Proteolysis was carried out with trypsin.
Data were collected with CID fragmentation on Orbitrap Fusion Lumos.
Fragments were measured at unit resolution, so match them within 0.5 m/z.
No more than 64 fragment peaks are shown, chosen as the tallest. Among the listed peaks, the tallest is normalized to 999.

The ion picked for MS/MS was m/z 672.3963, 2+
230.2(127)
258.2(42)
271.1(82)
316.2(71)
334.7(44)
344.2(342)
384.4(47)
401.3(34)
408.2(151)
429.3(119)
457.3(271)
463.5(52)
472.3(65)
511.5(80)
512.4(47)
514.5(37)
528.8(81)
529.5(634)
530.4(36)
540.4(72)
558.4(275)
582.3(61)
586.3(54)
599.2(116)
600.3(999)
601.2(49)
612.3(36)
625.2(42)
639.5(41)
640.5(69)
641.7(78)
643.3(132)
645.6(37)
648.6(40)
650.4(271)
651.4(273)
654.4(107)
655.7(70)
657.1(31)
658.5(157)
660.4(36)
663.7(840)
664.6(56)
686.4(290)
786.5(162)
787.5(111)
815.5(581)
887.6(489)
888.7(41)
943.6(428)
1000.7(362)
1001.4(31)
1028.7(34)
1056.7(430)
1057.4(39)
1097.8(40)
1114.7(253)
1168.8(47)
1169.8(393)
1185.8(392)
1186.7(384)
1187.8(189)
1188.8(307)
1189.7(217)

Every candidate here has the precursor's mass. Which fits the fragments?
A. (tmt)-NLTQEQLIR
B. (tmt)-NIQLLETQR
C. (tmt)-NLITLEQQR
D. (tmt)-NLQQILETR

Which one? A, (tmt)-NLTQEQLIR. b and y ions matched in the spectrum: 14 for A, 5 for B, 5 for C and 6 for D.

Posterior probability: 99%
Marked peaks:
- a1, 316.2
- b1, 344.2
- y3-NH3, 384.4
- y3, 401.3
- a2, 429.3
- b2, 457.3
- y4-H2O, 511.5
- y4, 529.5
- b3-H2O, 540.4
- b3, 558.4
- y5-H2O, 640.5
- y5, 658.5
- p-H2O^2, 663.7
- b4, 686.4
- y6, 786.5
- b5, 815.5
- y7, 887.6
- y7 M+1, 888.7
- b6, 943.6
- y8, 1000.7
- a7, 1028.7
- b7, 1056.7
- b8, 1169.8